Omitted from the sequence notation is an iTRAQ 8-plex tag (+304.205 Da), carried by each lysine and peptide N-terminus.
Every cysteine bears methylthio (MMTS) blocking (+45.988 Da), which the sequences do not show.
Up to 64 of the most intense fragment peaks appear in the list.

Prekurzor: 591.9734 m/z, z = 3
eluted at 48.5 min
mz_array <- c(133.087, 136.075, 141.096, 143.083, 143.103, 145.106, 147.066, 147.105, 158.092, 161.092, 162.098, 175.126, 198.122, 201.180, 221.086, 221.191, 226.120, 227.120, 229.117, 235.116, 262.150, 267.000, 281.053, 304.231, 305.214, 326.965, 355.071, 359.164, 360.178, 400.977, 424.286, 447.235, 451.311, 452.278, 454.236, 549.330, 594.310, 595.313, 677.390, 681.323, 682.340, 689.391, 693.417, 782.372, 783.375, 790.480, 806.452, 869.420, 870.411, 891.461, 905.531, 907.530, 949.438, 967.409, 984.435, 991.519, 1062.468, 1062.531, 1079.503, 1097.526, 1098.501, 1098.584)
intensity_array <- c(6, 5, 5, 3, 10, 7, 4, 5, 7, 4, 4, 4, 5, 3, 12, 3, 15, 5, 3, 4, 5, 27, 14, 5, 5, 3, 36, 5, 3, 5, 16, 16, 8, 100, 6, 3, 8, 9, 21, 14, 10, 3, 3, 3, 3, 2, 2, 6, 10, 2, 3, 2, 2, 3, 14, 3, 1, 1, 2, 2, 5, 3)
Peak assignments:
mz,ion
262.150,y(2)
447.235,y(4)
594.310,y(5)
681.323,y(6)
782.372,y(7)
869.420,y(8)
984.435,y(9)
1097.526,y(10)
452.278,b(1)
549.330,b(2)
677.390,b(3)
790.480,b(4)
158.092,y(1)-17
359.164,y(3)-17
967.409,y(9)-17
1079.503,y(10)-18
424.286,a(1)
198.122,int PQ-28
226.120,int PQ
229.117,int LD
305.214,intact tag
ID: FPQLDSTSFANSR (almost certain)
Modified residues: only the fixed ones | Chemical formula: C71[13C]7H120N21[15N]O25 | Precursor mass error: -0.9 ppm | Intensity explained: 50% | Bond coverage: 10 of 12 | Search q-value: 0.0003 | Neutral mass: 1772.898 Da | Order not shown by the fragments: A10-N11, S12-R13

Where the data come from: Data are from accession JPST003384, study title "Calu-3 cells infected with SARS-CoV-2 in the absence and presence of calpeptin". The sample derives from Homo sapiens. Sample details: strain: Calu-3; material: cells. Cleaved with trypsin. Analysis was carried out on TripleTOF 5600.